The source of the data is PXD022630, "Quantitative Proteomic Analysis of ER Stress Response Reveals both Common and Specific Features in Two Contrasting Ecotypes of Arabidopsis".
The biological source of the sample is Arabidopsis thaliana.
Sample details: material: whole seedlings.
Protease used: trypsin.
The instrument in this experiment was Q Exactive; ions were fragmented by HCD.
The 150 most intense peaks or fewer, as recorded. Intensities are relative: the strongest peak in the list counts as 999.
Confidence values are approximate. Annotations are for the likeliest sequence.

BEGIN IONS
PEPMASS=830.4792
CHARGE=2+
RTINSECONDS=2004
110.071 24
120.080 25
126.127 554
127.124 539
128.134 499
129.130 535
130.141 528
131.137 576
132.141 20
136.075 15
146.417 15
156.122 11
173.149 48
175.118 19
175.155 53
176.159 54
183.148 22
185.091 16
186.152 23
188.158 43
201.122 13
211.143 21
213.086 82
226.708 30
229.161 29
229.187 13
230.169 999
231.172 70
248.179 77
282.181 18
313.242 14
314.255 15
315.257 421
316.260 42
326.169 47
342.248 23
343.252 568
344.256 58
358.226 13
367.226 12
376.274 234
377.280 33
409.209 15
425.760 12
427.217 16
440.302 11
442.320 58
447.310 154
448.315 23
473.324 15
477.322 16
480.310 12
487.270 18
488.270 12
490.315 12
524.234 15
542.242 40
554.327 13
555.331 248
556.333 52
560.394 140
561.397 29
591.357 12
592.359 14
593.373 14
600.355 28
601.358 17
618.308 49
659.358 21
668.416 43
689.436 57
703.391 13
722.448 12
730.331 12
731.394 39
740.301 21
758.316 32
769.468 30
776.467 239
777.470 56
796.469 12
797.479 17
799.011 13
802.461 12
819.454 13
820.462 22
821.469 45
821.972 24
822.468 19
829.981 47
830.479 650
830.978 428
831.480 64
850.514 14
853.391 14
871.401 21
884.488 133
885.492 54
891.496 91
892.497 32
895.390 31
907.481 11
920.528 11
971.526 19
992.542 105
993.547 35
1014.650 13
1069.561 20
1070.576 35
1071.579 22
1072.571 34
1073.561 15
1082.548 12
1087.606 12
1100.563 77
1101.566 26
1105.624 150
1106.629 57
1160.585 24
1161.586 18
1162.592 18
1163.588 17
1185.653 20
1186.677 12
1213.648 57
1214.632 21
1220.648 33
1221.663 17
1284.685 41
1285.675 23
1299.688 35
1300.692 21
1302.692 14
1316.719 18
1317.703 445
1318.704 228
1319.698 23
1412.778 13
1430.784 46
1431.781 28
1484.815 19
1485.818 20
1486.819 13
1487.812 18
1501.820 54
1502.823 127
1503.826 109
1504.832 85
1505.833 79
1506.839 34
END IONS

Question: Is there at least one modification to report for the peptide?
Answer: Yes, the following: a TMT 6/10/11-plex tag on the N-terminus and a TMT 6/10/11-plex tag on K11.

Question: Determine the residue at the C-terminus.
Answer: K (lysine).

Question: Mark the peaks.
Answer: 376.274 [y1 +K(tmt)]; 447.310 [y2 +A]; 560.394 [y3 +L]; 689.436 [y4 +E]; 776.467 [y5 +S]; 891.496 [y6 +D]; 992.542 [y7 +T]; 1105.624 [y8 +L]; 1220.648 [y9 +D]; 1317.703 [y10 +P]; 659.358 [y10(2+)]; 343.252 [b1 +(tmt)-L]; 440.302 [b2 +P]; 555.331 [b3 +D]; 668.416 [b4 +L]; 769.468 [b5 +T]; 884.488 [b6 +D]; 971.526 [b7 +S]; 1100.563 [b8 +E]; 1213.648 [b9 +L]; 1284.685 [b10 +A]; 1087.606 [y8-H2O]; 1299.688 [y10-H2O]; 1082.548 [b8-H2O]; 315.257 [a1]; 1072.571 [a8]; 1185.653 [a9]; 821.469 [parent-H2O(2+)]; 830.479 [parent(2+)]; 185.091 [PD-CO internal]; 213.086 [PD internal]; 326.169 [PDL internal]; 427.217 [PDLT internal]; 542.242 [PDLTD internal]; 230.169 [intact tag]; 126.127 [reporter]; 127.124 [reporter]; 128.134 [reporter]; 129.130 [reporter]; 130.141 [reporter]; 131.137 [reporter]; 132.141 [reporter M+1]; 231.172 [intact tag M+1]; 316.260 [a1 M+1]; 344.256 [b1 M+1]; 377.280 [y1 M+1]; 448.315 [y2 M+1]; 556.333 [b3 M+1]; 561.397 [y3 M+1]; 777.470 [y5 M+1]; 821.972 [parent-H2O(2+) M+1]; 822.468 [parent-H2O(2+) M+2]; 830.978 [parent(2+) M+1]; 831.480 [parent(2+) M+2]; 885.492 [b6 M+1]; 892.497 [y6 M+1]; 993.547 [y7 M+1]; 1073.561 [a8 M+1]; 1101.566 [b8 M+1]; 1106.629 [y8 M+1]; 1214.632 [b9 M+1]; 1221.663 [y9 M+1]; 1285.675 [b10 M+1]; 1300.692 [y10-H2O M+1]; 1318.704 [y10 M+1]; 1319.698 [y10 M+2]

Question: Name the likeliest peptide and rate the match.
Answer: (tmt)-LPDLTDSELAK(tmt)
Estimated confidence: very high
Lower-ranked matches: none close

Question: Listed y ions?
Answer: y1, y2, y3, y4, y5, y6, y7, y8, y9 and y10.

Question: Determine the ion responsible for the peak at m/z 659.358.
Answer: m/z 659.358 is assigned as y10(2+), that is, the last 10 residues (PDLTDSELAK), charge 2+.

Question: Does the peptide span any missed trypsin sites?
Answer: No.

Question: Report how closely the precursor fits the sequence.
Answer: The computed m/z is 830.4821; the error is therefore -3.5 ppm.